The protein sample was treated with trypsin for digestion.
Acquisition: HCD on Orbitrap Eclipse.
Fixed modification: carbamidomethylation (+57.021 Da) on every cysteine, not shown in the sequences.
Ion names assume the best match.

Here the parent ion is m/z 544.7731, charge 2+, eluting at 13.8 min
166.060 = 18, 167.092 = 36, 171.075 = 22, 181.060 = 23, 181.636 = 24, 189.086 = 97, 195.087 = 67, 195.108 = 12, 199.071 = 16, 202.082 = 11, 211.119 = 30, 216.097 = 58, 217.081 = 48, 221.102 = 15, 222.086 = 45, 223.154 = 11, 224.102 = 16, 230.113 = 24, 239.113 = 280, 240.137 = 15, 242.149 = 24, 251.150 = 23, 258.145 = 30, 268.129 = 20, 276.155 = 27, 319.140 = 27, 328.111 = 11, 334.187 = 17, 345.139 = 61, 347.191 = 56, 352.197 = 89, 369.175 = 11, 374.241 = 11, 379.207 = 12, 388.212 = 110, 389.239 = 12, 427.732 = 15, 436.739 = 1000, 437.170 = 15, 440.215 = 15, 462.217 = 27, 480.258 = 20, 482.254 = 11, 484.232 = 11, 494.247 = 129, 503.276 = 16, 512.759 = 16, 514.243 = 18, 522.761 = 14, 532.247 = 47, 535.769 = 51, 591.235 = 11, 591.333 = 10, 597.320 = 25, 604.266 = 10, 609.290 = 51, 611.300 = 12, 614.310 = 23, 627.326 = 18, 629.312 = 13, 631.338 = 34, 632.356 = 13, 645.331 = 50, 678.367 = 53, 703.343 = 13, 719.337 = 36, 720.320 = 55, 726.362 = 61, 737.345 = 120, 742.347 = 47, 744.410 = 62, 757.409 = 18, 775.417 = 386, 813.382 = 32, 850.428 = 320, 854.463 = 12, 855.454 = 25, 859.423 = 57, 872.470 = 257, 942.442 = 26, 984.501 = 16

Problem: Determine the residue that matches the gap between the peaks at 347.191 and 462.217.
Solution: That is a gap of 115.026, so it matches aspartate (D) (residue mass 115.027).

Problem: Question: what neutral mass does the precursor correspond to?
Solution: Mass (neutral) 1087.532 Da, computed as (m/z − 1.00728) × 2.

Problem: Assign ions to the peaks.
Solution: 276.155 (y2 +EK), 347.191 (y3 +A), 462.217 (y4 +D), 609.290 (y5 +F), 737.345 (y6 +Q), 369.175 (y6++), 850.428 (y7 +I), 494.247 (y8++ +H), 239.113 (b2 +TH), 352.197 (b3 +I), 480.258 (b4 +Q), 627.326 (b5 +F), 742.347 (b6 +D), 813.382 (b7 +A), 258.145 (y2-H2O), 719.337 (y6-H2O), 720.320 (y6-NH3), 221.102 (b2-H2O), 334.187 (b3-H2O), 211.119 (a2), 535.769 (precursor-H2O++), 379.207 (int. HIQ)

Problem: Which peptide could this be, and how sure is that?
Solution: {"THIQFDAEK": "99%"}

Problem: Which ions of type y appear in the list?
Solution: y2, y3, y4, y5, y6, y7 and y8.

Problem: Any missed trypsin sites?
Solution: Missed sites: 0.